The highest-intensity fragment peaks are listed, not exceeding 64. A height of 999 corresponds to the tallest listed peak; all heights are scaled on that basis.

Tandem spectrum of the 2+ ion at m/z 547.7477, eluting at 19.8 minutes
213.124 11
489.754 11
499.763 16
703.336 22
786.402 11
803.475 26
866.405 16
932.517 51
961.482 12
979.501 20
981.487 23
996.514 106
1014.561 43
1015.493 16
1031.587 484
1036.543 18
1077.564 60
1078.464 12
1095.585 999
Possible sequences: {"NNYSTPNER": "strong"}
Elemental formula: C44H67N15O18
Monoisotopic mass: 1093.4789 Da
Precursor error: +1.8 ppm
Share of listed intensity explained: 2%
Bond coverage: 2 of 8
Protein match: Catenin delta-1 (CTNND1, O60716)
Taxon: Homo sapiens
Observed mass: 1093.481 Da
Assignments:
- y6, 703.336
- y7, 866.405

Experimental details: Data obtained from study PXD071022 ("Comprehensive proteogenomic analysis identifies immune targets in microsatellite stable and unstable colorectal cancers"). The analysed material came from Homo sapiens. Conditions of this sample: material: primary tumor tissue (colon); clinical group: colorectal adenocarcinoma; extract: HLA class I peptides (W6/32 immunoprecipitation). No protease was used to prepare these peptides. Measured on Orbitrap Ascend.